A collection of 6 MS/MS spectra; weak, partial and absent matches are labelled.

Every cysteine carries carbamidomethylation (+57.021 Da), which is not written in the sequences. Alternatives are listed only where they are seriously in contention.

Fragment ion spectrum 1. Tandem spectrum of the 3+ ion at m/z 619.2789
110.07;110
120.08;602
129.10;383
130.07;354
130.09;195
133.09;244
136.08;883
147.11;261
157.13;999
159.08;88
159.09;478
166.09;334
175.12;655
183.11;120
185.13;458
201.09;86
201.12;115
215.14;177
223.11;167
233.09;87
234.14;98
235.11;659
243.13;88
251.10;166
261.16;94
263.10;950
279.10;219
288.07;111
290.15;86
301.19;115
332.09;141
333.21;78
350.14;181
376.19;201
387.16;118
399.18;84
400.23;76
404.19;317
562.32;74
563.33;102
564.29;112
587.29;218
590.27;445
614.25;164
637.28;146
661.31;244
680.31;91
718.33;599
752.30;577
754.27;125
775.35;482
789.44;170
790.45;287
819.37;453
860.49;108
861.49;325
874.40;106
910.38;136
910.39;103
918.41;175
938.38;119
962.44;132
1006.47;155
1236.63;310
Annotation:
| m/z | ion |
|---|---|
| 175.12 | y1 |
| 290.15 | y2 |
| 404.19 | y3 |
| 590.27 | y4 |
| 661.31 | y5 |
| 718.33 | y6 |
| 819.37 | y7 |
| 185.13 | b2 |
| 637.28 | b6 |
| 752.30 | b7 |
| 938.38 | b8 |
| 387.16 | y3-17 |
| 157.13 | a2 |
| 910.39 | a8 |
| 159.09 | imm(W) |
Likeliest peptide: ALAELDDWVTGAWNDR and an aluminium ion in place of three protons (+23.958 Da), position not fixed by the fragments
How sure: probable, 90%
Taxon: Spodoptera frugiperda; Observed mass: 1854.815 Da

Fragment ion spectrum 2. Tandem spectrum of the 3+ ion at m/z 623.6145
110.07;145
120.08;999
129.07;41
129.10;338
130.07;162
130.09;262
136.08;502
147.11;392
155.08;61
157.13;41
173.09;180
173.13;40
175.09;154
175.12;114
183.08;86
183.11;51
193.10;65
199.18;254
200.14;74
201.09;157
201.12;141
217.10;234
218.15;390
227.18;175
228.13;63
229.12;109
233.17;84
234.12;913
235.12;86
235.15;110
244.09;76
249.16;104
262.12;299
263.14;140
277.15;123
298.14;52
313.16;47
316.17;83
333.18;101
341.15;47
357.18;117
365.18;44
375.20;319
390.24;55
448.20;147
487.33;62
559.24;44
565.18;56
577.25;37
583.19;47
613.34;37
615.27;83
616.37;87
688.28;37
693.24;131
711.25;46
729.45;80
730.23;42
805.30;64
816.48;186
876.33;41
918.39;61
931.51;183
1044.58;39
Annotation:
| m/z | ion |
|---|---|
| 147.11 | y1 |
| 218.15 | y2 |
| 333.18 | y3 |
| 448.20 | y4 |
| 876.33 | y7 |
| 262.12 | b2 |
| 375.20 | b3 |
| 129.10 | y1-18 |
| 130.09 | y1-17 |
| 200.14 | y2-18 |
| 201.12 | y2-17 |
| 583.19 | y5-18 |
| 711.25 | y6-18 |
| 234.12 | a2 |
| 199.18 | internal LI-28 |
| 227.18 | internal LI |
| 228.13 | internal VQ |
| 244.09 | internal QD |
| 249.16 | internal IY-28 |
| 263.14 | internal YV |
| 277.15 | internal IY |
| 390.24 | internal LIY |
| 120.08 | imm(F) |
| 136.08 | imm(Y) |
Likeliest peptide: NFLIYVQDFQEDDAK plus an aluminium ion in place of three protons (+23.958 Da), site not determined
How sure: probable, 90%
Observed mass: 1867.822 Da

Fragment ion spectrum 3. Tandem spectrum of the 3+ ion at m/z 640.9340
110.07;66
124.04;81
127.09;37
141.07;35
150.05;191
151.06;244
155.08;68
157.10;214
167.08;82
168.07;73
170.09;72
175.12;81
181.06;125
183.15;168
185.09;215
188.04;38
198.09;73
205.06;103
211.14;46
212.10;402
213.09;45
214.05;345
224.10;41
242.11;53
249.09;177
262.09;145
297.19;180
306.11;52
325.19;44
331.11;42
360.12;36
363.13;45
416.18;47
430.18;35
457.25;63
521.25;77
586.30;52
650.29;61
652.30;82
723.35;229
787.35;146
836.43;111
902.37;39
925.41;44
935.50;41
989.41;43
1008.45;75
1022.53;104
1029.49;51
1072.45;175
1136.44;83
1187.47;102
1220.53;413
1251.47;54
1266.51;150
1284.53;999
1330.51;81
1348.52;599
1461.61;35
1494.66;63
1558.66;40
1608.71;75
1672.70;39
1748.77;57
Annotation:
| m/z | ion |
|---|---|
| 175.12 | y1 |
| 1136.44 | y9 |
| 1251.47 | y10 |
| 1348.52 | y11 |
| 1461.61 | y12 |
| 1558.66 | y13 |
| 1672.70 | y15 |
| 249.09 | b2 |
| 306.11 | b3 |
| 363.13 | b4 |
| 1330.51 | y11-18 |
| 185.09 | b2-64 |
| 242.11 | b3-64 |
| 110.07 | imm(H) |
Likeliest peptide: TM[+15.9949]GGPLPDMSDHEAM[+31.9898]QR
How sure: uncertain, 60%
Close rivals: TM[+15.9949]GGPLPDM[+31.9898]SDHEAMQR (outside chance, 25%); none of these (outside chance, 15%)
Too few site-determining ions to place the modification firmly.
Taxon: Spodoptera frugiperda; Observed mass: 1919.780 Da

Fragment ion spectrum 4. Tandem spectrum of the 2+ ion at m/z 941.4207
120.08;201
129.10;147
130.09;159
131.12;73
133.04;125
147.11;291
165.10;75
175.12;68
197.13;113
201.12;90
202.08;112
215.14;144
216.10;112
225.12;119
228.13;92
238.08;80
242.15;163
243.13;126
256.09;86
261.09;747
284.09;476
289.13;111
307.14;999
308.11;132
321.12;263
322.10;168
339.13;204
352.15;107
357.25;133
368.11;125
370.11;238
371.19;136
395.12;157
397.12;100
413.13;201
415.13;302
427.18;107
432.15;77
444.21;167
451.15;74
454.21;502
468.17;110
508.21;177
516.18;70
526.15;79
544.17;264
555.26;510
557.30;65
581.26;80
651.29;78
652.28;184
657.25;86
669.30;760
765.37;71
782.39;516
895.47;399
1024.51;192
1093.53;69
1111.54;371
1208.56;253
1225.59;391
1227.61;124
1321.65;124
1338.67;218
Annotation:
| m/z | ion |
|---|---|
| 147.11 | y1 |
| 307.14 | y2 |
| 454.21 | y3 |
| 555.26 | y4 |
| 669.30 | y5 |
| 782.39 | y6 |
| 895.47 | y7 |
| 1024.51 | y8 |
| 1111.54 | y9 |
| 1225.59 | y10 |
| 1338.67 | y11 |
| 284.09 | b3 |
| 415.13 | b4 |
| 544.17 | b5 |
| 657.25 | b6 |
| 129.10 | y1-18 |
| 130.09 | y1-17 |
| 289.13 | y2-18 |
| 651.29 | y5-18 |
| 652.28 | y5-17 |
| 765.37 | y6-17 |
| 1093.53 | y9-18 |
| 1208.56 | y10-17 |
| 1321.65 | y11-17 |
| 397.12 | b4-18 |
| 256.09 | a3 |
| 516.18 | a5 |
| 202.08 | internal NS |
| 215.14 | internal EL-28 |
| 216.10 | internal NT |
| 225.12 | internal EL-18 |
| 228.13 | internal LN |
| 243.13 | internal EL |
| 261.09 | internal EM |
| 308.11 | internal FC |
| 444.21 | internal ELNS |
| 120.08 | imm(F) |
| 133.04 | imm(C(cam)) |
Likeliest peptide: N[-17.0265]GEMELNSELLNTFCK
How sure: favoured, 70%
Close rivals: none of these (outside chance, 30%)
Observed mass: 1880.827 Da

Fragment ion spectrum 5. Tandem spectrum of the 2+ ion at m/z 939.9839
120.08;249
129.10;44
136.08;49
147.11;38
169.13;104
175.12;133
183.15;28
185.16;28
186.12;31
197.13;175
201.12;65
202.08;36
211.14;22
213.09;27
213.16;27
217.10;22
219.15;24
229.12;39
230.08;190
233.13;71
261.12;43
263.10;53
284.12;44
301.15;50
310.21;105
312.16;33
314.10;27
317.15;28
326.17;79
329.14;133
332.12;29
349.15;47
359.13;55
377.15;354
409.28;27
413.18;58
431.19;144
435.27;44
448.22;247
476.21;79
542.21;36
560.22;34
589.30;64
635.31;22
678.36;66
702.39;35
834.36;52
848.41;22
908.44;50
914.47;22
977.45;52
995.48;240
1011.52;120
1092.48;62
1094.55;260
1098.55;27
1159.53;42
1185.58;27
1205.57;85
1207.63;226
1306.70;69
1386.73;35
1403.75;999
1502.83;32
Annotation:
| m/z | ion |
|---|---|
| 175.12 | y1 |
| 435.27 | y3 |
| 678.36 | y5 |
| 908.44 | y7 |
| 995.48 | y8 |
| 1094.55 | y9 |
| 1207.63 | y10 |
| 1306.70 | y11 |
| 1403.75 | y12 |
| 702.39 | y12(2+) |
| 1502.83 | y13 |
| 263.10 | b2 |
| 377.15 | b3 |
| 476.21 | b4 |
| 1386.73 | y12-17 |
| 359.13 | b3-18 |
| 349.15 | a3 |
| 448.22 | a4 |
| 169.13 | internal VP-28 |
| 185.16 | internal VI-28 |
| 197.13 | internal VP |
| 202.08 | internal N[+0.9840]N-28 |
| 213.16 | internal VI |
| 230.08 | internal N[+0.9840]N |
| 310.21 | internal PVI |
| 329.14 | internal N[+0.9840]NV |
| 409.28 | internal VPVI |
| 120.08 | imm(F) |
Likeliest peptide: FN[+0.9840]NVPVIVSTENEFIR
How sure: probable, 95%
Error: +0.5 ppm; Taxon: Spodoptera frugiperda; Observed mass: 1877.953 Da

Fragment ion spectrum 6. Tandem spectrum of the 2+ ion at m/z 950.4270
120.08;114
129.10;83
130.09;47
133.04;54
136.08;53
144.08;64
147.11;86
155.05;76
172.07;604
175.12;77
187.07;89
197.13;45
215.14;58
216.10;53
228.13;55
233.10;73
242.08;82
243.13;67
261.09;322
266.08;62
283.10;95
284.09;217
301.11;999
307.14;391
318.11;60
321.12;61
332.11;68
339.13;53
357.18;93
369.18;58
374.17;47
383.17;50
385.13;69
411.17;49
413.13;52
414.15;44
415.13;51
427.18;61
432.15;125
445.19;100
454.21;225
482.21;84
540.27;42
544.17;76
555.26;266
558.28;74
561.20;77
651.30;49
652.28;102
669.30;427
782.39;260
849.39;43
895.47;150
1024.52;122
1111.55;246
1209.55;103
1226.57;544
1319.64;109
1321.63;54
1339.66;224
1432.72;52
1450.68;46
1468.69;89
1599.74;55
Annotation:
| m/z | ion |
|---|---|
| 147.11 | y1 |
| 307.14 | y2 |
| 454.21 | y3 |
| 555.26 | y4 |
| 669.30 | y5 |
| 782.39 | y6 |
| 895.47 | y7 |
| 1024.52 | y8 |
| 1111.55 | y9 |
| 1226.57 | y10 |
| 1339.66 | y11 |
| 1468.69 | y12 |
| 1599.74 | y13 |
| 172.07 | b2 |
| 301.11 | b3 |
| 432.15 | b4 |
| 561.20 | b5 |
| 129.10 | y1-18 |
| 130.09 | y1-17 |
| 651.30 | y5-18 |
| 652.28 | y5-17 |
| 1209.55 | y10-17 |
| 1321.63 | y11-18 |
| 1450.68 | y12-18 |
| 155.05 | b2-17 |
| 283.10 | b3-18 |
| 284.09 | b3-17 |
| 414.15 | b4-18 |
| 415.13 | b4-17 |
| 544.17 | b5-17 |
| 144.08 | a2 |
| 187.07 | internal GE |
| 215.14 | internal EL-28 |
| 216.10 | internal NT |
| 228.13 | internal LN |
| 233.10 | internal EM-28 |
| 243.13 | internal EL |
| 261.09 | internal EM |
| 318.11 | internal GEM |
| 332.11 | internal N[+0.9840]SE |
| 374.17 | internal MEL |
| 445.19 | internal ELN[+0.9840]S |
| 120.08 | imm(F) |
| 133.04 | imm(C(cam)) |
Likeliest peptide: NGEMELN[+0.9840]SELLNTFCK
How sure: secure, 99%
Error: +0.2 ppm; Taxon: Spodoptera frugiperda; Observed mass: 1898.839 Da

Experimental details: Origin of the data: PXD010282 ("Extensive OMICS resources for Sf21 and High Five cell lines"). Species in the dataset: Spodoptera frugiperda and Trichoplusia ni. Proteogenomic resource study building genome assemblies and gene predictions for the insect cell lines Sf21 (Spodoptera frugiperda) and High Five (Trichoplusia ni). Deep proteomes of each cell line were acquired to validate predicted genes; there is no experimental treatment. Cleavage enzyme: trypsin. Charge deconvolution was applied to those fragments whose charge was readable.